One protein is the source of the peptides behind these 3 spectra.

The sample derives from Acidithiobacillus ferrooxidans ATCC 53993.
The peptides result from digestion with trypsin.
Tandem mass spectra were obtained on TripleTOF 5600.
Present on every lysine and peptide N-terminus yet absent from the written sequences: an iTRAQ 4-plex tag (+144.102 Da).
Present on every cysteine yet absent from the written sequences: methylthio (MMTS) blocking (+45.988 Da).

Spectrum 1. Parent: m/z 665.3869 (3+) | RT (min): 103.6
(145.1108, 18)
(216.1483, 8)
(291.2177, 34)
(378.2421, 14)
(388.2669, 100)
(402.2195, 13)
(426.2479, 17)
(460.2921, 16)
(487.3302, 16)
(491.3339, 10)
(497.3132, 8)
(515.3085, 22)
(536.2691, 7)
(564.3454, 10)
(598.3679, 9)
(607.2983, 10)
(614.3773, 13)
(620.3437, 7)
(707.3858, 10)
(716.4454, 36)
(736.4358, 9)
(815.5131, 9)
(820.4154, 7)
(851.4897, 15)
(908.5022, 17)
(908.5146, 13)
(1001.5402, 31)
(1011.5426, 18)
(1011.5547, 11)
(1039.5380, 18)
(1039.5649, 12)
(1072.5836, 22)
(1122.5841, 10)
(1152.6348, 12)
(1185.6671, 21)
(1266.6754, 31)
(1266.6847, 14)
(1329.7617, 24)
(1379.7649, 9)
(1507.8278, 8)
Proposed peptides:
1. ATFKDGMLNLQVPK (prob. 99%)
Peaks accounted for: 145.1108 = tag ion, 216.1483 = b1, 291.2177 = y1, 388.2669 = y2, 426.2479 = b5^2+, 487.3302 = y3, 598.3679 = y4-NH3, 851.4897 = b5, 908.5022 = b6, 1011.5547 = a7, 1039.5380 = b7, 1152.6348 = b8, 1266.6754 = b9, 1379.7649 = b10, 1507.8278 = b11

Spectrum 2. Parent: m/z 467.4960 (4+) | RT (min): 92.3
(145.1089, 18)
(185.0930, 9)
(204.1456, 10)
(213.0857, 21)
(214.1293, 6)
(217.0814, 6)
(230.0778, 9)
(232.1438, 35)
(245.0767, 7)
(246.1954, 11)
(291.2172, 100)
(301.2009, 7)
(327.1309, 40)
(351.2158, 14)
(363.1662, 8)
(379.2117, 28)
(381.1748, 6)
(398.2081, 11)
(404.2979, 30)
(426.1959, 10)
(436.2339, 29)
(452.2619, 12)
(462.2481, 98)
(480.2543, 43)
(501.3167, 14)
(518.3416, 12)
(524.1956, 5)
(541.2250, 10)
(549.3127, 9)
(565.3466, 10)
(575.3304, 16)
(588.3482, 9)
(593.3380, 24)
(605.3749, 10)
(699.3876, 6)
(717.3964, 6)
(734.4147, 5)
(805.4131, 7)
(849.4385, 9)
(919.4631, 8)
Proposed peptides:
1. SFTLPDNVDESNIK (prob. 99%)
Peaks accounted for: 145.1089 = tag ion, 185.0930 = PD-CO internal, 204.1456 = a1, 213.0857 = PD internal, 217.0814 = ES internal, 230.0778 = DN internal, 232.1438 = b1, 245.0767 = DE internal, 291.2172 = y1, 327.1309 = PDN internal, 351.2158 = a2, 379.2117 = b2, 404.2979 = y2, 426.1959 = PDNV internal, 452.2619 = a3, 462.2481 = b3-H2O, 480.2543 = b3, 501.3167 = y3-NH3, 518.3416 = y3, 541.2250 = PDNVD internal, 565.3466 = a4, 575.3304 = b4-H2O, 588.3482 = y4-NH3, 593.3380 = b4, 605.3749 = y4, 717.3964 = y5-NH3, 734.4147 = y5, 805.4131 = b6, 849.4385 = y6, 919.4631 = b7

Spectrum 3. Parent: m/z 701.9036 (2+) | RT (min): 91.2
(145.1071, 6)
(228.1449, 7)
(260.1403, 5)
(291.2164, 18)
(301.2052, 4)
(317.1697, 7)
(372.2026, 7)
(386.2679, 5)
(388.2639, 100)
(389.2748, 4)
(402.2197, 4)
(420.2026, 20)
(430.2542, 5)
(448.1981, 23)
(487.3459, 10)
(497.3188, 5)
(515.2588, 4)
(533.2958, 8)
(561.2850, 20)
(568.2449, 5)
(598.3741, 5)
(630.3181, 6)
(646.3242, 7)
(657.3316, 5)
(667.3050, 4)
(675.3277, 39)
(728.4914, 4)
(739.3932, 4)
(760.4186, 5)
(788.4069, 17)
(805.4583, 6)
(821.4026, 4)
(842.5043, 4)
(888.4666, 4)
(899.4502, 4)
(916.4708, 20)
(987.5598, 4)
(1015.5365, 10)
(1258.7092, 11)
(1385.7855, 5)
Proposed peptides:
1. DGMLNLQVPK (prob. 99%)
Peaks accounted for: 260.1403 = b1, 291.2164 = y1, 388.2639 = y2, 420.2026 = a3, 448.1981 = b3, 561.2850 = b4, 598.3741 = y4-NH3, 675.3277 = b5, 728.4914 = y5, 760.4186 = a6, 788.4069 = b6, 899.4502 = b7-NH3, 916.4708 = b7, 1015.5365 = b8

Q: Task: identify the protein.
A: Hsp20/alpha crystallin family protein (DN052_15375, A0A2W1KDV3).

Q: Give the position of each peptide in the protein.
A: SFTLPDNVDESNIK (104-117), ATFKDGMLNLQVPK (118-131), DGMLNLQVPK (122-131).

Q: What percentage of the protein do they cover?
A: The coverage comes to 28 of 145 residues, or 19%.